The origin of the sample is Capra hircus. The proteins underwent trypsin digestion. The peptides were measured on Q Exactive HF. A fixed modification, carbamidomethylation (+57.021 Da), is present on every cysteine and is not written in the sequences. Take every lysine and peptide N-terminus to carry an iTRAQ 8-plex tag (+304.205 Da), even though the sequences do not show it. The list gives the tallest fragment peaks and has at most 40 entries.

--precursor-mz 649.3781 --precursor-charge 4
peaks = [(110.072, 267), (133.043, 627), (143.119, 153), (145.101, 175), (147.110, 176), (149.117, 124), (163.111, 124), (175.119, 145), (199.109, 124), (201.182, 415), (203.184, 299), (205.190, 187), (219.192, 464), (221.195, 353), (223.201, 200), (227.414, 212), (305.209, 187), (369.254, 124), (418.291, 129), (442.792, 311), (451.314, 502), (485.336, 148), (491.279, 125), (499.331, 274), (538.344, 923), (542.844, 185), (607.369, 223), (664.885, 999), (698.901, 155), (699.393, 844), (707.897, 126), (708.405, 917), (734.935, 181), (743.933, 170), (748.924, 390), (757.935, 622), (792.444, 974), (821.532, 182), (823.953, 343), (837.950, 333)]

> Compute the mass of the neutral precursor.
The value is 2593.483 Da, the product of (m/z − 1.00728) and 4.

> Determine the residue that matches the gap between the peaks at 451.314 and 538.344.
The distance between the peaks is 87.030, which fits the residue mass of serine (S), 87.032.

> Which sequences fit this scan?
* KFLSEDSVCVLGISK | almost certain, 99%

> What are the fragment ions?
133.04 is imm C(cam), 305.21 is tag ion, 369.25 is b1(2+), 442.79 is b2(2+), 451.31 is y1, 499.33 is b3(2+), 538.34 is y2, 542.84 is b4(2+), 607.37 is b5(2+), 664.89 is b6(2+), 699.39 is b7-H2O(2+), 708.41 is b7(2+), 748.92 is b8-H2O(2+), 757.94 is b8(2+), 821.53 is y5, 837.95 is b9(2+)

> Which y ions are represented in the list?
y1, y2 and y5.

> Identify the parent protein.
ATP-dependent 6-phosphofructokinase (PFKP, A0A452G1S0), residues 711 to 725 (not unique: other genes encoding it, 1).

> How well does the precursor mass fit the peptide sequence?
Expected m/z 649.3802; deviation -3.3 ppm.

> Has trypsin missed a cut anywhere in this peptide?
1 left uncut: after K1.